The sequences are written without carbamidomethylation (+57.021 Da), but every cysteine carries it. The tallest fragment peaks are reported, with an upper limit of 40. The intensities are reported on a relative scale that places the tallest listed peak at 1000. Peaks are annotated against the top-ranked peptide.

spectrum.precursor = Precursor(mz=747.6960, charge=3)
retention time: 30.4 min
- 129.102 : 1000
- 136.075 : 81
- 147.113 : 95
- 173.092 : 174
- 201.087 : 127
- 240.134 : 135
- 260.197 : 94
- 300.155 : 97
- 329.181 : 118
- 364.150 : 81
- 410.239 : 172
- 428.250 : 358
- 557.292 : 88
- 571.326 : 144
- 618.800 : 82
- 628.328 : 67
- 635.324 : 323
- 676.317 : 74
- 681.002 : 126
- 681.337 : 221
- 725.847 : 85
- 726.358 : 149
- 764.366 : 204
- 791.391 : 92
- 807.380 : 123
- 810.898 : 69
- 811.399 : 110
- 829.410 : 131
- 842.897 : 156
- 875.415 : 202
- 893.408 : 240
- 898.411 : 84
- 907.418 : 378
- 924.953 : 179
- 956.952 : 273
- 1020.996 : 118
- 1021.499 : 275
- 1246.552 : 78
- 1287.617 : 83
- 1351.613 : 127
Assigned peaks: 129.102 = y1-H2O, 907.418 = y15++, 428.250 = b4, 635.324 = y5, 1021.499 = y8, 956.952 = y16++, 893.408 = y7, 681.337 = y17+++ iso1, 764.366 = y6, 875.415 = y15-CH4SO++, 924.953 = y16-CH4SO++, 173.092 = a2, 410.239 = b4-H2O, 842.897 = y14++, 726.358 = prec-CH4SO+++, 571.326 = y5-CH4SO, 829.410 = y7-CH4SO, 1351.613 = y11, 201.087 = b2, 681.002 = y17+++, 807.380 = y13++, 329.181 = b3, 1020.996 = y17++, 811.399 = y14-CH4SO++ iso1, 300.155 = internal VEA, 147.113 = y1, 260.197 = y2, 791.391 = b7, 557.292 = b5, 725.847 = y12++, 898.411 = y15-H2O++, 1287.617 = y11-CH4SO, 618.800 = y10++, 136.075 = imm(Y), 364.150 = internal EAY, 676.317 = y11++, 810.898 = y14-CH4SO++, 628.328 = b6
Suggested sequence: AEKVEAYVDNTKEEPM[Oxidation]MLK - low, 50%; AEKVEAYVDNTKEEPMM[Oxidation]LK - low, 45%
The site of the modification is ambiguous.
Precursor neutral mass: 2240.066 Da

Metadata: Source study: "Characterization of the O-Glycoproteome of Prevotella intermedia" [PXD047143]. The origin of the sample is Prevotella intermedia ATCC 25611 = DSM 20706. Sample conditions: strain: ATCC 25611. Digestion enzyme: trypsin. MS used: Orbitrap Fusion Lumos.